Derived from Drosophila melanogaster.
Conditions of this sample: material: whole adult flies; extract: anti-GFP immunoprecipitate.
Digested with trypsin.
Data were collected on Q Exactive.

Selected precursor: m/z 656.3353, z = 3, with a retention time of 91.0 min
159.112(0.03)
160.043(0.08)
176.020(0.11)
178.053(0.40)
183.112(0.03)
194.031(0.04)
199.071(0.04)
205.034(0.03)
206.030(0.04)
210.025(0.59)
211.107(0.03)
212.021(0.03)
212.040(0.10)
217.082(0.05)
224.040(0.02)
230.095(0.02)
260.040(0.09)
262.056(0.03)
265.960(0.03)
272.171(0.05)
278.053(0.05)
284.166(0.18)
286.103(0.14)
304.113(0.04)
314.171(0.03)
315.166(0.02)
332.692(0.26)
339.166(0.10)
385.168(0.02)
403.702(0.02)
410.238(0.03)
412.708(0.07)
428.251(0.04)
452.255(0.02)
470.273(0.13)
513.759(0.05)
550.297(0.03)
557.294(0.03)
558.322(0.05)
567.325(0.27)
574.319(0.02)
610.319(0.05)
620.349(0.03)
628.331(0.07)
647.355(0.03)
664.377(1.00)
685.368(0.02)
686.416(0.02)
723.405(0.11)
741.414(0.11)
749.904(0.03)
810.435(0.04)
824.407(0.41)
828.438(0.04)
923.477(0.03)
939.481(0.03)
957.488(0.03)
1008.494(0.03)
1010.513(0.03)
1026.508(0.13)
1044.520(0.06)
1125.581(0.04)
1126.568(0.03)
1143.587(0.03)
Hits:
- EGKIEAISESVC[Carbamidomethyl]PPPTPR (99%)
Modifications: carbamidomethylation on C12; Calculated monoisotopic mass: 1965.9830 Da; Mass error: +0.6 ppm; Backbone bonds with an ion: 13 of 17; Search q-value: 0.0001; Protein: LD47970p (anon-WO0172774.58, Q9VTZ7); Location: 52-69; Order not fixed by the main ion series: E1-K3, P15-T16, P17-R18
Fragment matches:
159.112(0.03) = unassigned
160.043(0.08) = unassigned
176.020(0.11) = unassigned
178.053(0.40) = unassigned
183.112(0.03) = unassigned
194.031(0.04) = unassigned
199.071(0.04) = internal-SE-H2O
205.034(0.03) = unassigned
206.030(0.04) = unassigned
210.025(0.59) = unassigned
211.107(0.03) = unassigned
212.021(0.03) = unassigned
212.040(0.10) = unassigned
217.082(0.05) = internal-SE
224.040(0.02) = unassigned
230.095(0.02) = unassigned
260.040(0.09) = unassigned
262.056(0.03) = unassigned
265.960(0.03) = unassigned
272.171(0.05) = y2
278.053(0.05) = unassigned
284.166(0.18) = y5^2
286.103(0.14) = internal-SES-H2O
304.113(0.04) = internal-SES
314.171(0.03) = internal-IEA
315.166(0.02) = b3
332.692(0.26) = y6^2
339.166(0.10) = unassigned
385.168(0.02) = unassigned
403.702(0.02) = y7-H2O^2
410.238(0.03) = b4-H2O
412.708(0.07) = y7^2
428.251(0.04) = b4
452.255(0.02) = unassigned
470.273(0.13) = y4
513.759(0.05) = b10-H2O^2
550.297(0.03) = y5-NH3
557.294(0.03) = b5
558.322(0.05) = unassigned
567.325(0.27) = y5
574.319(0.02) = unassigned
610.319(0.05) = b6-H2O
620.349(0.03) = unassigned
628.331(0.07) = b6
647.355(0.03) = y6-NH3
664.377(1.00) = y6
685.368(0.02) = unassigned
686.416(0.02) = unassigned
723.405(0.11) = b7-H2O
741.414(0.11) = b7
749.904(0.03) = unassigned
810.435(0.04) = b8-H2O
824.407(0.41) = y7
828.438(0.04) = b8
923.477(0.03) = y8
939.481(0.03) = b9-H2O
957.488(0.03) = b9
1008.494(0.03) = unassigned
1010.513(0.03) = y9
1026.508(0.13) = b10-H2O
1044.520(0.06) = b10
1125.581(0.04) = b11-H2O
1126.568(0.03) = b11-NH3
1143.587(0.03) = b11